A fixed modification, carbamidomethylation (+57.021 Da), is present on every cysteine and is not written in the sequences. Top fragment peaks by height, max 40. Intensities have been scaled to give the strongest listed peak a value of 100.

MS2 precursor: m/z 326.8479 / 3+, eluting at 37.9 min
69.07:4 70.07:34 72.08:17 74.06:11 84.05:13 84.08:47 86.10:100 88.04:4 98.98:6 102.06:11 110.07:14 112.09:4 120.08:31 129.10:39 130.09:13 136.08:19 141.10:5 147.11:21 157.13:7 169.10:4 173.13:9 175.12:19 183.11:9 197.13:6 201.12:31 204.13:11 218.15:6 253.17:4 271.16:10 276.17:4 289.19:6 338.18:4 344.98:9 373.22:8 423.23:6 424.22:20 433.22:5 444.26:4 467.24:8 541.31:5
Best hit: IKDFGEAAK (very likely, 95%)
Molecular formula: C44H71N11O14
Mass error: +3.7 ppm
Bonds covered: 4 of 8
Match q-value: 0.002
Protein: Serine/threonine-protein phosphatase 1 regulatory subunit 10 (PPP1R10, Q96QC0)
Taxon: Homo sapiens
Observed mass: 977.522 Da
Order not shown by the fragments: K2-E6
Identified fragments:
74.06 y1 2+
84.05 immonium E-H2O
84.08 immonium K-NH3
86.10 immonium L/I
88.04 immonium D
102.06 immonium E
120.08 immonium F
129.10 y1-H2O
130.09 y1-NH3
147.11 y1
201.12 y2-NH3
218.15 y2
289.19 y3
424.22 y8-H2O 2+
433.22 y8 2+

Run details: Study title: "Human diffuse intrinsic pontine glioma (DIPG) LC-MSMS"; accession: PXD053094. The biological source of the sample is Homo sapiens. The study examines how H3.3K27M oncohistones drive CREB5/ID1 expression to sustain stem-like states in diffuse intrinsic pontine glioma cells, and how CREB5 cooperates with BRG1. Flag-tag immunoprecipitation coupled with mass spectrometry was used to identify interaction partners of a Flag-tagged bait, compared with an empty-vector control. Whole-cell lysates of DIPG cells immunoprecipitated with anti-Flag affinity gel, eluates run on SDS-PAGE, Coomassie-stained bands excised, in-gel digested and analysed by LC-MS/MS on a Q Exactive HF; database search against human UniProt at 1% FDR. Conditions of this sample: material: anti-Flag immunoprecipitate from whole-cell lysate; extract: Flag affinity pull-down, SDS-PAGE gel bands. The digesting enzyme was trypsin. These are HCD spectra acquired on Q Exactive HF.